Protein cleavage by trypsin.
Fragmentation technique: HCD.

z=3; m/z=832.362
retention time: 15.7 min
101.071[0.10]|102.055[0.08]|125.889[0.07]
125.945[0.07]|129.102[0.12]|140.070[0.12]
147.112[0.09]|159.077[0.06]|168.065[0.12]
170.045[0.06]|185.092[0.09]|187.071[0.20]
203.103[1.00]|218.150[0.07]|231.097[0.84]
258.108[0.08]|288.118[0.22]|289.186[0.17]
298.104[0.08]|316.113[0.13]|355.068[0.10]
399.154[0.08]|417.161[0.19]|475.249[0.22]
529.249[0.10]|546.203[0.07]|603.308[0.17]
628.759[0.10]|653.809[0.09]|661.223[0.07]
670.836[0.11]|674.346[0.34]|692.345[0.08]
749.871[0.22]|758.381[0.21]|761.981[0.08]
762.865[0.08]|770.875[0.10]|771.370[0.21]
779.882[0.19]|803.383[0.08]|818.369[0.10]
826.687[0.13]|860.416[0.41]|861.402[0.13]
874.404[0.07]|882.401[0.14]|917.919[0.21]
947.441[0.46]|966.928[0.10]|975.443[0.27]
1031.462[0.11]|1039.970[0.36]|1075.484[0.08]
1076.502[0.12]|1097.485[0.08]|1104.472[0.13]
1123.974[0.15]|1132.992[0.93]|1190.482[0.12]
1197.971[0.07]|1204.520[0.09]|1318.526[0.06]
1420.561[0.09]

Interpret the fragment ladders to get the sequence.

Precursor at m/z 832.362 and 3+, hence neutral mass 2494.064 Da.

y series, reading in from the C-terminus, initial value water plus a proton (19.018):
y1 147.112: +128.094 = K
y2 218.150: +71.038 = A
y3 289.186: +71.036 = A
y? 475.249: +186.063 = a mass that would fit W, or A + D, or E + G
y? 603.308: +128.059 = Q
y? 674.346: +71.038 = A
y? 803.383: +129.037 = E
y? 860.416: +57.033 = G
y? 947.441: +87.025 = S
y? 1075.484: +128.043 = Q
y? 1204.520: +129.036 = E
Last y -> MH+ (whole peptide): 1290.55 = an unresolved gap

b ladder, read from the N-terminal end, beginning with a proton (1.007):
b2 231.097: +230.090 = a mass that would fit E + T, or M + V
b3 288.118: +57.021 = G
b4 417.161: +129.043 = E
b5 546.203: +129.042 = E
b6 661.223: +115.020 = D
b? 1190.482: +529.259 = an unresolved gap
b? 1420.561: +230.079 = a mass that would fit E + T

b 1190.482 plus y 1204.520 differs from the neutral mass plus two protons by 101.08 = T

From these steps alone: <230.090>GEED<529.259>TEQSGEAQ<186.063>AAK.

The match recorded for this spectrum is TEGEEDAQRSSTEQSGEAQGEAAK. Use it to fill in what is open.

Gap 230.090 -> TE (230.090)
Gap 529.259 -> AQRSS (529.261)
Gap 186.063 -> GE (186.064)
Its calculated mass is 2494.069 Da, and the precursor gives 2494.064.

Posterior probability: 99%
Interpreted peaks:
147.112  y1
218.150  y2
289.186  y3
475.249  y5
603.308  y6
674.346  y7
803.383  y8
860.416  y9
947.441  y10
1075.484  y11
1204.520  y12
818.369  y16^2
882.401  y17^2
917.919  y18^2
975.443  y19^2
1039.970  y20^2
1104.472  y21^2
1132.992  y22^2
231.097  b2
288.118  b3
417.161  b4
546.203  b5
661.223  b6
1190.482  b11
1420.561  b13
129.102  y1-18
529.249  y11-18^2
966.928  y19-17^2
1031.462  y20-17^2
1123.974  y22-18^2
399.154  b4-18
203.103  a2
826.687  p-17^3
159.077  int. EG-28
187.071  int. EG
258.108  int. EQ
298.104  int. EGE-18
316.113  int. EGE
101.071  immonium Q
102.055  immonium E